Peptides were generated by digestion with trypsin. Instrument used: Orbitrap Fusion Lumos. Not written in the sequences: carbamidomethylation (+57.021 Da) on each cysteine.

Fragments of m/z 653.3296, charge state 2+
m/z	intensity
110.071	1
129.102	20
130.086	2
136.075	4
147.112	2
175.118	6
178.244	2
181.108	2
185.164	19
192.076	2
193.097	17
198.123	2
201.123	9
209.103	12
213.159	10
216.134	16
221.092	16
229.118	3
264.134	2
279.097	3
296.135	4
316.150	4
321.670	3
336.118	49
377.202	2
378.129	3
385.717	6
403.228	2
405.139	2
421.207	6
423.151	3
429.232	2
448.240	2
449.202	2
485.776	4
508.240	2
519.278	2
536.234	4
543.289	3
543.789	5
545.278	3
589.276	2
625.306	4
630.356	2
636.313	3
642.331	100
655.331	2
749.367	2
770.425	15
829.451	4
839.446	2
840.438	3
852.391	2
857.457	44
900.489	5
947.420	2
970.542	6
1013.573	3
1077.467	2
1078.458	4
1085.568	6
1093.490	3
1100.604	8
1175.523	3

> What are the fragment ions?
mz,ion
175.12,y1+
545.28,y5+
642.33,y6+
321.67,y6++
770.43,y7+
385.72,y7++
857.46,y8+
429.23,y8++
970.54,y9+
485.78,y9++
1085.57,y10+
543.29,y10++
221.09,b2+
336.12,b3+
449.20,b4+
536.23,b5+
625.31,y6-NH3+
377.20,y7-NH3++
839.45,y8-H2O+
840.44,y8-NH3+
193.10,a2+
421.21,a4+
508.24,a5+
198.12,internal SK-H2O
201.12,internal IS
216.13,internal SK
229.12,internal DI
279.10,internal YD
316.15,internal DIS
136.08,imm(Y)

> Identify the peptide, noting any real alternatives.
GYDISKPANNAR [99%]